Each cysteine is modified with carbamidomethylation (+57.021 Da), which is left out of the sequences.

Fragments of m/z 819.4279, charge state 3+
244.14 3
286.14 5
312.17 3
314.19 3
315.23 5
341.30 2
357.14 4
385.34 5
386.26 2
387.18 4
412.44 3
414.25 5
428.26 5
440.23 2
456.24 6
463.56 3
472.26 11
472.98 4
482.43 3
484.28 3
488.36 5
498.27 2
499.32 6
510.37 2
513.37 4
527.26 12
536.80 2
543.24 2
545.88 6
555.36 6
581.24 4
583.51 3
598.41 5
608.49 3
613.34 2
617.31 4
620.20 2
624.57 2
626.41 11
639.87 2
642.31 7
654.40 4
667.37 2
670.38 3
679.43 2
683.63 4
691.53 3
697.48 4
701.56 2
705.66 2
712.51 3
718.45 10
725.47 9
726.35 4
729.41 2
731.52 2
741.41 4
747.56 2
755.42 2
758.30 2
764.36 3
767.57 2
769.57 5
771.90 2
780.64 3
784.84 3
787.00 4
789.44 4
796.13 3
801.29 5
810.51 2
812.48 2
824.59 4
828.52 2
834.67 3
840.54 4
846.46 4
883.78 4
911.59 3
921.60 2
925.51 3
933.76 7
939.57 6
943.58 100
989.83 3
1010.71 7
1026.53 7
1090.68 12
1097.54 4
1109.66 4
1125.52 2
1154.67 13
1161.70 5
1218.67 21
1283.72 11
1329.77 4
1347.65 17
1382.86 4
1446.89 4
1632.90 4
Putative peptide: AVDGALVVVDAVEGAM[+15.9949]PQTETVLR (0.99)
Chemical formula: C105H178N28O37S
Calculated mass: 2455.2628 Da
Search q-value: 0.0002
Residues the ladder does not order: A1-D3, G4-A5, T19-E20, T21-R24
Peak assignments:
b3	286.14
b5	414.25
y8^2	472.26
y4	488.36
b6	527.26
b12^2	555.36
b7	626.41
y6	718.45
b8	725.47
b8 13C	726.35
b9	824.59
y7-H2O	828.52
y7	846.46
b10	939.57
y8	943.58
b11	1010.71
y9	1090.68
b12	1109.66
y10	1161.70
y11	1218.67
y12	1347.65
y13	1446.89
y15	1632.90

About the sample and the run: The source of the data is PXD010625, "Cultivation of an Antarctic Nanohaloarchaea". Sample conditions: run type: fraction series; organism: Candidatus Nanohaloarchaeum antarcticus with Halorubrum lacusprofundi (enrichment co-culture); material: cells (whole cell protein extract); extract: SDS-PAGE gel slice, in-gel trypsin digest; fraction: gel slice 95-175 kDa. The protease here was trypsin. Instrument used: Orbitrap Fusion Lumos. Fragment m/z values are accurate only to about 0.5.